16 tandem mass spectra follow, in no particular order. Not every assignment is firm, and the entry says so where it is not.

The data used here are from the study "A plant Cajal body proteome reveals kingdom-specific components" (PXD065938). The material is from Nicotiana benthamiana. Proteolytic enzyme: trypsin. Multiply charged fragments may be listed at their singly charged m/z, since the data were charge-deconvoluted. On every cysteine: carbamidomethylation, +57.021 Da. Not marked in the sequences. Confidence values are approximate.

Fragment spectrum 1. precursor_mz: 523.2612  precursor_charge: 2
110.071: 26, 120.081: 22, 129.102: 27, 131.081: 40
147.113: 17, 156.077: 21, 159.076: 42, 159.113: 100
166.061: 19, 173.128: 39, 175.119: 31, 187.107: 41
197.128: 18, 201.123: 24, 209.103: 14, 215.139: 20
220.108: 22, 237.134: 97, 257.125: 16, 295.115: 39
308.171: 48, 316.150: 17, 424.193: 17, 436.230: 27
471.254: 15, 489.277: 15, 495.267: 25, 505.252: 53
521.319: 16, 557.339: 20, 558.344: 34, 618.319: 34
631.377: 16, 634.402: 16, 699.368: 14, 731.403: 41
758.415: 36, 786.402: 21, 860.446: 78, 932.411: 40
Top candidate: SATSDILTTH
Conf.: fairly high, 90%
Other contenders: n/a
Molecular formula: C43H72N12O18
Intensity explained: 16%
Observed mass: 1044.508 Da
Fragment assignments:
110.071: 26 <Imm-H>, 120.081: 22 <?>, 129.102: 27 <?>, 131.081: 40 <a2>
147.113: 17 <?>, 156.077: 21 <y1>, 159.076: 42 <b2>, 159.113: 100 <?>
166.061: 19 <?>, 173.128: 39 <?>, 175.119: 31 <?>, 187.107: 41 <?>
197.128: 18 <?>, 201.123: 24 <?>, 209.103: 14 <?>, 215.139: 20 <?>
220.108: 22 <?>, 237.134: 97 <?>, 257.125: 16 <y2>, 295.115: 39 <?>
308.171: 48 <?>, 316.150: 17 <?>, 424.193: 17 <?>, 436.230: 27 <?>
471.254: 15 <y4>, 489.277: 15 <?>, 495.267: 25 <?>, 505.252: 53 <?>
521.319: 16 <?>, 557.339: 20 <?>, 558.344: 34 <?>, 618.319: 34 <?>
631.377: 16 <?>, 634.402: 16 <?>, 699.368: 14 <y6>, 731.403: 41 <?>
758.415: 36 <?>, 786.402: 21 <y7>, 860.446: 78 <?>, 932.411: 40 <?>

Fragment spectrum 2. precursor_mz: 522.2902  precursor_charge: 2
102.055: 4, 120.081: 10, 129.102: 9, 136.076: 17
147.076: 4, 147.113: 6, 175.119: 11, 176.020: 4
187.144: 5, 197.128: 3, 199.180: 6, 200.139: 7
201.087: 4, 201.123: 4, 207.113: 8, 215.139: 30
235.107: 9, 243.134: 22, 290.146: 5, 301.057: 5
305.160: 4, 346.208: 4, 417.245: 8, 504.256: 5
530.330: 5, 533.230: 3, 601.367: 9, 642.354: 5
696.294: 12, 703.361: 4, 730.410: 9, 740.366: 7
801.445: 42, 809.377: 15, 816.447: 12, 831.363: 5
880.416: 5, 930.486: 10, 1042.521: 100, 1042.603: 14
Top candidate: LEAEALAAQK
Conf.: high, 99%
Other contenders: n/a
Molecular formula: C45H78N12O16
Intensity explained: 35%
Observed mass: 1042.566 Da
Fragment assignments:
102.055: 4 <Imm-E>, 120.081: 10 <?>, 129.102: 9 <y1-H2O>, 136.076: 17 <?>
147.076: 4 <?>, 147.113: 6 <y1>, 175.119: 11 <?>, 176.020: 4 <?>
187.144: 5 <?>, 197.128: 3 <?>, 199.180: 6 <?>, 200.139: 7 <?>
201.087: 4 <?>, 201.123: 4 <?>, 207.113: 8 <?>, 215.139: 30 <a2>
235.107: 9 <?>, 243.134: 22 <b2>, 290.146: 5 <?>, 301.057: 5 <?>
305.160: 4 <?>, 346.208: 4 <y3>, 417.245: 8 <y4>, 504.256: 5 <?>
530.330: 5 <y5>, 533.230: 3 <?>, 601.367: 9 <y6>, 642.354: 5 <?>
696.294: 12 <?>, 703.361: 4 <?>, 730.410: 9 <y7>, 740.366: 7 <?>
801.445: 42 <y8>, 809.377: 15 <?>, 816.447: 12 <?>, 831.363: 5 <?>
880.416: 5 <?>, 930.486: 10 <y9>, 1042.521: 100 <?>, 1042.603: 14 <?>

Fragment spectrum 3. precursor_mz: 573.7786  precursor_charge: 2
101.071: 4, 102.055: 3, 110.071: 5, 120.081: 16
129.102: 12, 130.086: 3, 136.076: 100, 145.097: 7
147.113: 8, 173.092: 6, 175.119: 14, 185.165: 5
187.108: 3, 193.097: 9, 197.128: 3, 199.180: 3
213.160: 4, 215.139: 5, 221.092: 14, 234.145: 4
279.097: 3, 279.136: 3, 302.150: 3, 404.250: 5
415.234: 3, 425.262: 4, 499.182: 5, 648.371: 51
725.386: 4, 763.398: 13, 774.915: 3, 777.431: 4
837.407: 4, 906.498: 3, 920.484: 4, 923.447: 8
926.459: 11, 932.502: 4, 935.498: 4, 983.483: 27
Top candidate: YGYDPFGLSK
Conf.: high, 99%
Other contenders: n/a
Molecular formula: C55H75N11O16
Intensity explained: 73%
Observed mass: 1145.543 Da
Fragment assignments:
101.071: 4 <?>, 102.055: 3 <?>, 110.071: 5 <?>, 120.081: 16 <Imm-F>
129.102: 12 <y1-H2O>, 130.086: 3 <y1-NH3>, 136.076: 100 <Imm-Y>, 145.097: 7 <?>
147.113: 8 <y1>, 173.092: 6 <?>, 175.119: 14 <?>, 185.165: 5 <?>
187.108: 3 <?>, 193.097: 9 <a2>, 197.128: 3 <?>, 199.180: 3 <?>
213.160: 4 <?>, 215.139: 5 <?>, 221.092: 14 <b2>, 234.145: 4 <y2>
279.097: 3 <YD internal>, 279.136: 3 <?>, 302.150: 3 <PFG internal>, 404.250: 5 <y4>
415.234: 3 <PFGL internal>, 425.262: 4 <?>, 499.182: 5 <b4>, 648.371: 51 <y6>
725.386: 4 <?>, 763.398: 13 <y7>, 774.915: 3 <?>, 777.431: 4 <?>
837.407: 4 <?>, 906.498: 3 <?>, 920.484: 4 <?>, 923.447: 8 <?>
926.459: 11 <y8>, 932.502: 4 <?>, 935.498: 4 <?>, 983.483: 27 <y9>

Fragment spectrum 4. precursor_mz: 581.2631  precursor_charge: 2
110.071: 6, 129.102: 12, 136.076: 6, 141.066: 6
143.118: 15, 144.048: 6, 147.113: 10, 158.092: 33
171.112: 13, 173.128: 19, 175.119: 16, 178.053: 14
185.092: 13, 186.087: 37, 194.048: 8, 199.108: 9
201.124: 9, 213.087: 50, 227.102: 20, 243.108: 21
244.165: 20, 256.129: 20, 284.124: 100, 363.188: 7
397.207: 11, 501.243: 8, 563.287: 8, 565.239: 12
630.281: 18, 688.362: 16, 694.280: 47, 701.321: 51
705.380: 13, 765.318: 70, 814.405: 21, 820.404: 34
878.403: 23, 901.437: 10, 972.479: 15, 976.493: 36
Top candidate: [Delta:H(2)C(2)]-EGALAEENM[Oxidation]R
Conf.: fairly high, 90%
Other contenders: n/a
Intensity explained: 57%
Observed mass: 1160.512 Da
Fragment assignments:
110.071: 6 <?>, 129.102: 12 <?>, 136.076: 6 <?>, 141.066: 6 <?>
143.118: 15 <?>, 144.048: 6 <?>, 147.113: 10 <?>, 158.092: 33 <y1-NH3>
171.112: 13 <?>, 173.128: 19 <?>, 175.119: 16 <y1>, 178.053: 14 <?>
185.092: 13 <a2>, 186.087: 37 <?>, 194.048: 8 <?>, 199.108: 9 <?>
201.124: 9 <?>, 213.087: 50 <b2>, 227.102: 20 <?>, 243.108: 21 <?>
244.165: 20 <?>, 256.129: 20 <a3>, 284.124: 100 <b3>, 363.188: 7 <?>
397.207: 11 <b4>, 501.243: 8 <y4-CH4SO>, 563.287: 8 <?>, 565.239: 12 <y4>
630.281: 18 <y5-CH4SO>, 688.362: 16 <?>, 694.280: 47 <y5>, 701.321: 51 <y6-CH4SO>
705.380: 13 <?>, 765.318: 70 <y6>, 814.405: 21 <y7-CH4SO>, 820.404: 34 <?>
878.403: 23 <y7>, 901.437: 10 <?>, 972.479: 15 <?>, 976.493: 36 <?>

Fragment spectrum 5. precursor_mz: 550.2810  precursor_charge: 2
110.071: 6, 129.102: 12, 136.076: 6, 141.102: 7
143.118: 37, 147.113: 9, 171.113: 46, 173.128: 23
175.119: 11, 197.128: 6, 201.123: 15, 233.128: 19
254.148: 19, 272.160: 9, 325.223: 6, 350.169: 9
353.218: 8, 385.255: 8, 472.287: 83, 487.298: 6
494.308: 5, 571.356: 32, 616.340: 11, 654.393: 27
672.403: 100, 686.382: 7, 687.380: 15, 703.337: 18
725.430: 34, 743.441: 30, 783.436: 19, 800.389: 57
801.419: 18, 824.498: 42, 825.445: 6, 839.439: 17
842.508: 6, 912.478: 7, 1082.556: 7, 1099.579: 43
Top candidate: not identified
Observed mass: 1098.547 Da

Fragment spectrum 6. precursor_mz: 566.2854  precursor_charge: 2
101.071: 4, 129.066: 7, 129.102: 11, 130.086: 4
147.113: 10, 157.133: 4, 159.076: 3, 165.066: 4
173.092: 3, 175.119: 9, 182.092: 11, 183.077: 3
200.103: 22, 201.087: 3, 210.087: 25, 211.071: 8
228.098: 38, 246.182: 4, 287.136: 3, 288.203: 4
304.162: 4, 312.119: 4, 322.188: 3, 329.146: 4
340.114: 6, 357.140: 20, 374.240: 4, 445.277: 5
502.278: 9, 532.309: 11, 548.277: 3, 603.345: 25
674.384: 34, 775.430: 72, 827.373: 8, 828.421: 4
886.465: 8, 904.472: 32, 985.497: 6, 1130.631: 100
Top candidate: [Acetyl]-NAETAASAQVK
Conf.: low, 55%
Other contenders: n/a
Observed mass: 1130.556 Da
Fragment assignments:
101.071: 4 <Imm-Q>, 129.066: 7 <a1>, 129.102: 11 <y1-H2O>, 130.086: 4 <y1-NH3>
147.113: 10 <y1>, 157.133: 4 <?>, 159.076: 3 <AS internal>, 165.066: 4 <?>
173.092: 3 <TA internal>, 175.119: 9 <?>, 182.092: 11 <?>, 183.077: 3 <AE-H2O internal>
200.103: 22 <a2>, 201.087: 3 <AE internal>, 210.087: 25 <b2-H2O>, 211.071: 8 <b2-NH3>
228.098: 38 <b2>, 246.182: 4 <y2>, 287.136: 3 <SAQ internal>, 288.203: 4 <?>
304.162: 4 <?>, 312.119: 4 <?>, 322.188: 3 <?>, 329.146: 4 <a3>
340.114: 6 <b3-NH3>, 357.140: 20 <b3>, 374.240: 4 <y3>, 445.277: 5 <y4>
502.278: 9 <?>, 532.309: 11 <y5>, 548.277: 3 <?>, 603.345: 25 <y6>
674.384: 34 <y7>, 775.430: 72 <y8>, 827.373: 8 <?>, 828.421: 4 <?>
886.465: 8 <y9-H2O>, 904.472: 32 <y9>, 985.497: 6 <?>, 1130.631: 100 <?>

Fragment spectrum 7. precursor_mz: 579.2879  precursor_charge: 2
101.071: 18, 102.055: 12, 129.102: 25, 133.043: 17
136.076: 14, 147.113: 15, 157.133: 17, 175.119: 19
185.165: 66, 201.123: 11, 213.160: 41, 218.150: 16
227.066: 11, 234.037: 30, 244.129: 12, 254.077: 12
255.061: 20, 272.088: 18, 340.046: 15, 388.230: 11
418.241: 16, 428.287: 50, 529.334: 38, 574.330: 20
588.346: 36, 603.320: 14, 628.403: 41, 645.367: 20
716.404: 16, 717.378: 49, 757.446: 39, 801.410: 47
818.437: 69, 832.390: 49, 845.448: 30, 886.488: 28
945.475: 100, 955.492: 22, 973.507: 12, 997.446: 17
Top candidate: [Acetyl]-DNEEVTPIAK
Conf.: low, 60%
Other contenders: n/a
Observed mass: 1156.561 Da
Fragment assignments:
101.071: 18 <?>, 102.055: 12 <Imm-E>, 129.102: 25 <y1-H2O>, 133.043: 17 <?>
136.076: 14 <?>, 147.113: 15 <y1>, 157.133: 17 <?>, 175.119: 19 <?>
185.165: 66 <?>, 201.123: 11 <y2-NH3>, 213.160: 41 <?>, 218.150: 16 <y2>
227.066: 11 <?>, 234.037: 30 <?>, 244.129: 12 <?>, 254.077: 12 <b2-H2O>
255.061: 20 <b2-NH3>, 272.088: 18 <b2>, 340.046: 15 <?>, 388.230: 11 <?>
418.241: 16 <?>, 428.287: 50 <y4>, 529.334: 38 <y5>, 574.330: 20 <?>
588.346: 36 <?>, 603.320: 14 <?>, 628.403: 41 <y6>, 645.367: 20 <?>
716.404: 16 <?>, 717.378: 49 <?>, 757.446: 39 <y7>, 801.410: 47 <?>
818.437: 69 <?>, 832.390: 49 <?>, 845.448: 30 <?>, 886.488: 28 <y8>
945.475: 100 <?>, 955.492: 22 <?>, 973.507: 12 <?>, 997.446: 17 <?>

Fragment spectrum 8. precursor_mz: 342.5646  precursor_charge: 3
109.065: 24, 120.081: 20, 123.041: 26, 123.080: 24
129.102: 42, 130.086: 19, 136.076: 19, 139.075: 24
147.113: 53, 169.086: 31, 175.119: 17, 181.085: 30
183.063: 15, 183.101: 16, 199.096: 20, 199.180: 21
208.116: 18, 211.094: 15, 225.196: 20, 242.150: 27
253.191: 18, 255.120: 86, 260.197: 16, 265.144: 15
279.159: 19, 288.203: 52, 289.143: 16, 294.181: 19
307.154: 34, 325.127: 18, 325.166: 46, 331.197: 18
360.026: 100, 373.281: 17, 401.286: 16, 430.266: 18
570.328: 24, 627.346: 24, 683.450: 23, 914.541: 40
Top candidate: VKPIDVLIK with an M+1 precursor
Conf.: medium, 65%
Other contenders: n/a
Observed mass: 1024.672 Da (M+1 peak)
Fragment assignments:
109.065: 24 <?>, 120.081: 20 <?>, 123.041: 26 <?>, 123.080: 24 <?>
129.102: 42 <y1-H2O>, 130.086: 19 <y1-NH3>, 136.076: 19 <?>, 139.075: 24 <?>
147.113: 53 <y1>, 169.086: 31 <?>, 175.119: 17 <?>, 181.085: 30 <?>
183.063: 15 <?>, 183.101: 16 <?>, 199.096: 20 <?>, 199.180: 21 <?>
208.116: 18 <?>, 211.094: 15 <?>, 225.196: 20 <?>, 242.150: 27 <?>
253.191: 18 <?>, 255.120: 86 <?>, 260.197: 16 <y2>, 265.144: 15 <?>
279.159: 19 <?>, 288.203: 52 <?>, 289.143: 16 <?>, 294.181: 19 <?>
307.154: 34 <?>, 325.127: 18 <?>, 325.166: 46 <?>, 331.197: 18 <?>
360.026: 100 <?>, 373.281: 17 <y3>, 401.286: 16 <?>, 430.266: 18 <?>
570.328: 24 <?>, 627.346: 24 <?>, 683.450: 23 <?>, 914.541: 40 <?>

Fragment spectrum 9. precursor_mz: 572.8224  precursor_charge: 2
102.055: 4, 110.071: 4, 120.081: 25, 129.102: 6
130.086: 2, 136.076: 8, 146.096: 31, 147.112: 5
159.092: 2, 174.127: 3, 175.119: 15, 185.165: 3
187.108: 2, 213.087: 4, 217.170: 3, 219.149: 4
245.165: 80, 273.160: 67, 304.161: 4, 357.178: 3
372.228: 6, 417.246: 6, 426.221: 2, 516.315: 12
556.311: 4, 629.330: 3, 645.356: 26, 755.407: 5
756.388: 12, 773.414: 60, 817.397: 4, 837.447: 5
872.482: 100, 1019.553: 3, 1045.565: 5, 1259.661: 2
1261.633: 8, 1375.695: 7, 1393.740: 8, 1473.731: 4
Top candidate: [Delta:H(2)C(2)]-VFVQEVLER
Conf.: medium, 80%
Other contenders: n/a
Observed mass: 1143.630 Da
Fragment assignments:
102.055: 4 <Imm-E>, 110.071: 4 <?>, 120.081: 25 <Imm-F>, 129.102: 6 <?>
130.086: 2 <?>, 136.076: 8 <?>, 146.096: 31 <?>, 147.112: 5 <?>
159.092: 2 <?>, 174.127: 3 <?>, 175.119: 15 <y1>, 185.165: 3 <?>
187.108: 2 <?>, 213.087: 4 <?>, 217.170: 3 <?>, 219.149: 4 <?>
245.165: 80 <a2>, 273.160: 67 <b2>, 304.161: 4 <y2>, 357.178: 3 <VQE internal>
372.228: 6 <b3>, 417.246: 6 <y3>, 426.221: 2 <?>, 516.315: 12 <y4>
556.311: 4 <?>, 629.330: 3 <b5>, 645.356: 26 <y5>, 755.407: 5 <y6-H2O>
756.388: 12 <y6-NH3>, 773.414: 60 <y6>, 817.397: 4 <?>, 837.447: 5 <?>
872.482: 100 <y7>, 1019.553: 3 <y8>, 1045.565: 5 <?>, 1259.661: 2 <?>
1261.633: 8 <?>, 1375.695: 7 <?>, 1393.740: 8 <?>, 1473.731: 4 <?>

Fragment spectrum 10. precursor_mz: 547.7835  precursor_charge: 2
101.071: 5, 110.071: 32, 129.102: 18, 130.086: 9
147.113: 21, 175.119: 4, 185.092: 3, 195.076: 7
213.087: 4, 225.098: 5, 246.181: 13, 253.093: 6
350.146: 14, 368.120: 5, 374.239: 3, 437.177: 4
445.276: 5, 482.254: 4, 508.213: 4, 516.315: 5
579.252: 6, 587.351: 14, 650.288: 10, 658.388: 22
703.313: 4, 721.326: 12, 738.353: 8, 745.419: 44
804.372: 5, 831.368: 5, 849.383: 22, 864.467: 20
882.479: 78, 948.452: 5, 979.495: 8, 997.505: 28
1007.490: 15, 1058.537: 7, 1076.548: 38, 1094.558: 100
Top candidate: PDHSAAAAQVK
Conf.: high, 99%
Other contenders: n/a
Molecular formula: C46H75N15O16
Intensity explained: 86%
Observed mass: 1093.552 Da
Fragment assignments:
101.071: 5 <Imm-Q>, 110.071: 32 <Imm-H>, 129.102: 18 <y1-H2O>, 130.086: 9 <y1-NH3>
147.113: 21 <y1>, 175.119: 4 <?>, 185.092: 3 <a2>, 195.076: 7 <b2-H2O>
213.087: 4 <b2>, 225.098: 5 <HS internal>, 246.181: 13 <y2>, 253.093: 6 <DH internal>
350.146: 14 <b3>, 368.120: 5 <?>, 374.239: 3 <y3>, 437.177: 4 <b4>
445.276: 5 <y4>, 482.254: 4 <?>, 508.213: 4 <b5>, 516.315: 5 <y5>
579.252: 6 <b6>, 587.351: 14 <y6>, 650.288: 10 <b7>, 658.388: 22 <y7>
703.313: 4 <b8-H2O>, 721.326: 12 <b8>, 738.353: 8 <?>, 745.419: 44 <y8>
804.372: 5 <?>, 831.368: 5 <b9-H2O>, 849.383: 22 <b9>, 864.467: 20 <y9-H2O>
882.479: 78 <y9>, 948.452: 5 <b10>, 979.495: 8 <y10-H2O>, 997.505: 28 <y10>
1007.490: 15 <?>, 1058.537: 7 <?>, 1076.548: 38 <?>, 1094.558: 100 <prec>

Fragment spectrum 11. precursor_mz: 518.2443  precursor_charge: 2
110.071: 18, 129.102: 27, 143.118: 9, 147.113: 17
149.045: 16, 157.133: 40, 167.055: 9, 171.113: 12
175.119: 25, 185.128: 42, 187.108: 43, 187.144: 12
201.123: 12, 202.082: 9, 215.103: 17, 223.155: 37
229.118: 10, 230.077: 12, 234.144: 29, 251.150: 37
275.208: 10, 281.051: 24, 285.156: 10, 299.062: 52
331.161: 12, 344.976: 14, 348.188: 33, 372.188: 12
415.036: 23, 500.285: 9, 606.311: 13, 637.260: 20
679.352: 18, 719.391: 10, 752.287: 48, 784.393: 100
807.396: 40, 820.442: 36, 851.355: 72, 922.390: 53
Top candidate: IAVDCTNDK
Conf.: high, 99%
Other contenders: n/a
Molecular formula: C41H70N12O17S
Intensity explained: 31%
Observed mass: 1034.474 Da
Fragment assignments:
110.071: 18 <?>, 129.102: 27 <y1-H2O>, 143.118: 9 <?>, 147.113: 17 <y1>
149.045: 16 <?>, 157.133: 40 <a2>, 167.055: 9 <?>, 171.113: 12 <?>
175.119: 25 <?>, 185.128: 42 <b2>, 187.108: 43 <?>, 187.144: 12 <?>
201.123: 12 <?>, 202.082: 9 <?>, 215.103: 17 <?>, 223.155: 37 <?>
229.118: 10 <?>, 230.077: 12 <?>, 234.144: 29 <?>, 251.150: 37 <?>
275.208: 10 <?>, 281.051: 24 <?>, 285.156: 10 <?>, 299.062: 52 <?>
331.161: 12 <?>, 344.976: 14 <?>, 348.188: 33 <?>, 372.188: 12 <?>
415.036: 23 <?>, 500.285: 9 <?>, 606.311: 13 <?>, 637.260: 20 <y5>
679.352: 18 <?>, 719.391: 10 <?>, 752.287: 48 <y6>, 784.393: 100 <?>
807.396: 40 <?>, 820.442: 36 <?>, 851.355: 72 <y7>, 922.390: 53 <y8>

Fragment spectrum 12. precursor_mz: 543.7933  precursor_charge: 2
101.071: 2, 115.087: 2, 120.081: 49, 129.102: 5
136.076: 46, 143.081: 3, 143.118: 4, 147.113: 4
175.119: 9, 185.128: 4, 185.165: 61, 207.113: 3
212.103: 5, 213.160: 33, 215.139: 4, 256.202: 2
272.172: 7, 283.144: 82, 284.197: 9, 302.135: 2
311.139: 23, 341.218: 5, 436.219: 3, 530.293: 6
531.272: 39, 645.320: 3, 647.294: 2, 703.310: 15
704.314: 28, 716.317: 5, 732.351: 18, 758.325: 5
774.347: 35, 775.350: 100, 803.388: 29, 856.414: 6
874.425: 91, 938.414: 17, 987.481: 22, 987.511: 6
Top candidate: VLAASNPGTQ[Deamidated]K
Conf.: medium, 70%
Other contenders: VLAASN[Deamidated]PGTQK - very low, 25%
Too few site-determining ions to place the modification firmly.
Observed mass: 1085.572 Da
Fragment assignments (best match):
101.071: 2 <?>, 115.087: 2 <?>, 120.081: 49 <?>, 129.102: 5 <y1-H2O>
136.076: 46 <?>, 143.081: 3 <?>, 143.118: 4 <?>, 147.113: 4 <y1>
175.119: 9 <?>, 185.128: 4 <?>, 185.165: 61 <a2>, 207.113: 3 <?>
212.103: 5 <?>, 213.160: 33 <b2>, 215.139: 4 <?>, 256.202: 2 <a3>
272.172: 7 <?>, 283.144: 82 <?>, 284.197: 9 <b3>, 302.135: 2 <?>
311.139: 23 <?>, 341.218: 5 <?>, 436.219: 3 <?>, 530.293: 6 <?>
531.272: 39 <y5>, 645.320: 3 <y6>, 647.294: 2 <?>, 703.310: 15 <?>
704.314: 28 <?>, 716.317: 5 <?>, 732.351: 18 <y7>, 758.325: 5 <?>
774.347: 35 <?>, 775.350: 100 <?>, 803.388: 29 <y8>, 856.414: 6 <y9-H2O>
874.425: 91 <y9>, 938.414: 17 <?>, 987.481: 22 <?>, 987.511: 6 <y10>

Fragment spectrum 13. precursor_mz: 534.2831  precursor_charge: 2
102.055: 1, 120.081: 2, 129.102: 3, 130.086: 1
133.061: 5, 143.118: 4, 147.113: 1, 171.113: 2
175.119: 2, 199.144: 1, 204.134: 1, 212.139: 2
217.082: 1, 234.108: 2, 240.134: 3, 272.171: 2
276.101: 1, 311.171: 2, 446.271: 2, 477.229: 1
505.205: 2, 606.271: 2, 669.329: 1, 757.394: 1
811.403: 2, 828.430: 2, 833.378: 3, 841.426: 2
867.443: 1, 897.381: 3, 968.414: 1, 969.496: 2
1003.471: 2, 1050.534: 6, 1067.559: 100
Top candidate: [Delta:H(2)C(2)]-VNAAEERPR
Conf.: low, 40%
Other contenders: n/a
Observed mass: 1066.552 Da
Fragment assignments:
102.055: 1 <Imm-E>, 120.081: 2 <?>, 129.102: 3 <?>, 130.086: 1 <?>
133.061: 5 <?>, 143.118: 4 <?>, 147.113: 1 <?>, 171.113: 2 <?>
175.119: 2 <y1>, 199.144: 1 <?>, 204.134: 1 <?>, 212.139: 2 <a2>
217.082: 1 <?>, 234.108: 2 <?>, 240.134: 3 <b2>, 272.171: 2 <y2>
276.101: 1 <?>, 311.171: 2 <b3>, 446.271: 2 <?>, 477.229: 1 <?>
505.205: 2 <?>, 606.271: 2 <?>, 669.329: 1 <y5-NH3>, 757.394: 1 <y6>
811.403: 2 <y7-NH3>, 828.430: 2 <y7>, 833.378: 3 <?>, 841.426: 2 <?>
867.443: 1 <?>, 897.381: 3 <?>, 968.414: 1 <?>, 969.496: 2 <?>
1003.471: 2 <?>, 1050.534: 6 <?>, 1067.559: 100 <prec>

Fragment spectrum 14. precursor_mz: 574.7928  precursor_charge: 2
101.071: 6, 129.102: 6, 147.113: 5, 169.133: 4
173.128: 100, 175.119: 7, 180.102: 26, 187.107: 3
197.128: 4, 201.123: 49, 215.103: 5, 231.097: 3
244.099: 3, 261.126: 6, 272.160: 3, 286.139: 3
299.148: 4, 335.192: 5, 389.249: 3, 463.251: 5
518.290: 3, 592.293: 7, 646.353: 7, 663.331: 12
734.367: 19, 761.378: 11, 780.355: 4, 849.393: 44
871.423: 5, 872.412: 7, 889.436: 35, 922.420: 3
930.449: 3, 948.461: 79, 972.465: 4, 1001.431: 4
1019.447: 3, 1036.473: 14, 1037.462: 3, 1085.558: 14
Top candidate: TVVDAAQ[Deamidated]QTSK
Conf.: fairly high, 95%
Other contenders: n/a
Molecular formula: C47H81N13O20
Intensity explained: 66%
Observed mass: 1147.571 Da
Fragment assignments:
101.071: 6 <Imm-Q>, 129.102: 6 <y1-H2O>, 147.113: 5 <y1>, 169.133: 4 <?>
173.128: 100 <a2>, 175.119: 7 <?>, 180.102: 26 <?>, 187.107: 3 <VD-CO internal>
197.128: 4 <?>, 201.123: 49 <b2>, 215.103: 5 <VD internal>, 231.097: 3 <?>
244.099: 3 <?>, 261.126: 6 <?>, 272.160: 3 <?>, 286.139: 3 <VDA internal>
299.148: 4 <?>, 335.192: 5 <y3>, 389.249: 3 <?>, 463.251: 5 <y4>
518.290: 3 <?>, 592.293: 7 <y5>, 646.353: 7 <?>, 663.331: 12 <y6>
734.367: 19 <y7>, 761.378: 11 <?>, 780.355: 4 <?>, 849.393: 44 <y8>
871.423: 5 <?>, 872.412: 7 <?>, 889.436: 35 <?>, 922.420: 3 <?>
930.449: 3 <y9-H2O>, 948.461: 79 <y9>, 972.465: 4 <?>, 1001.431: 4 <?>
1019.447: 3 <?>, 1036.473: 14 <?>, 1037.462: 3 <?>, 1085.558: 14 <?>

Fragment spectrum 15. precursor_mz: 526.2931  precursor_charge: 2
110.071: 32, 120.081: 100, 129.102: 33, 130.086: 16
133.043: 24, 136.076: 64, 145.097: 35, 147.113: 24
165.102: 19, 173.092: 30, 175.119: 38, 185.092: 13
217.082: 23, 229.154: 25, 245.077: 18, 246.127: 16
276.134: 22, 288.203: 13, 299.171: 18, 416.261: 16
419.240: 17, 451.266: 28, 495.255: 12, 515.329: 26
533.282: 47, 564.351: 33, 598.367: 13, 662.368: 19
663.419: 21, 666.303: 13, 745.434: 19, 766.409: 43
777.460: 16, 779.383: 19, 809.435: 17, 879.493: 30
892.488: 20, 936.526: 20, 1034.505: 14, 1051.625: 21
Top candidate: TALSALQGYK
Conf.: medium, 80%
Other contenders: n/a
Observed mass: 1050.572 Da
Fragment assignments:
110.071: 32 <?>, 120.081: 100 <?>, 129.102: 33 <y1-H2O>, 130.086: 16 <y1-NH3>
133.043: 24 <?>, 136.076: 64 <Imm-Y>, 145.097: 35 <a2>, 147.113: 24 <y1>
165.102: 19 <?>, 173.092: 30 <b2>, 175.119: 38 <?>, 185.092: 13 <?>
217.082: 23 <?>, 229.154: 25 <?>, 245.077: 18 <?>, 246.127: 16 <?>
276.134: 22 <?>, 288.203: 13 <?>, 299.171: 18 <LQG internal>, 416.261: 16 <?>
419.240: 17 <?>, 451.266: 28 <?>, 495.255: 12 <y4>, 515.329: 26 <?>
533.282: 47 <?>, 564.351: 33 <?>, 598.367: 13 <?>, 662.368: 19 <?>
663.419: 21 <?>, 666.303: 13 <?>, 745.434: 19 <?>, 766.409: 43 <y7>
777.460: 16 <?>, 779.383: 19 <?>, 809.435: 17 <?>, 879.493: 30 <y8>
892.488: 20 <?>, 936.526: 20 <?>, 1034.505: 14 <?>, 1051.625: 21 <?>

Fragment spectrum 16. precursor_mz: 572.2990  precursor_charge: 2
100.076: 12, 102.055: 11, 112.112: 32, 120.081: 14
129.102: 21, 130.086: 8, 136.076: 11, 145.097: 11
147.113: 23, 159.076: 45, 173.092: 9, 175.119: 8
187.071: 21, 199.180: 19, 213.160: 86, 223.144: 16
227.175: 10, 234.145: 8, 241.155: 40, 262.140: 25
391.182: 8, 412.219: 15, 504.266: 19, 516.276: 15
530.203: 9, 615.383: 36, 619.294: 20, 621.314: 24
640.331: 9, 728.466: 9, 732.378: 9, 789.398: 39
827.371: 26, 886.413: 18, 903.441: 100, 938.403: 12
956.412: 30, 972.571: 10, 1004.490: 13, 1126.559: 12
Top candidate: [Delta:H(2)C(2)]-ITNGLDLEDK
Conf.: fairly high, 85%
Other contenders: n/a
Intensity explained: 59%
Observed mass: 1142.583 Da
Fragment assignments:
100.076: 12 <?>, 102.055: 11 <Imm-E>, 112.112: 32 <a1>, 120.081: 14 <?>
129.102: 21 <y1-H2O>, 130.086: 8 <y1-NH3>, 136.076: 11 <?>, 145.097: 11 <?>
147.113: 23 <y1>, 159.076: 45 <?>, 173.092: 9 <?>, 175.119: 8 <?>
187.071: 21 <?>, 199.180: 19 <?>, 213.160: 86 <a2>, 223.144: 16 <b2-H2O>
227.175: 10 <?>, 234.145: 8 <?>, 241.155: 40 <b2>, 262.140: 25 <y2>
391.182: 8 <y3>, 412.219: 15 <b4>, 504.266: 19 <y4>, 516.276: 15 <?>
530.203: 9 <?>, 615.383: 36 <?>, 619.294: 20 <y5>, 621.314: 24 <?>
640.331: 9 <b6>, 728.466: 9 <?>, 732.378: 9 <y6>, 789.398: 39 <y7>
827.371: 26 <?>, 886.413: 18 <y8-NH3>, 903.441: 100 <y8>, 938.403: 12 <?>
956.412: 30 <?>, 972.571: 10 <?>, 1004.490: 13 <y9>, 1126.559: 12 <?>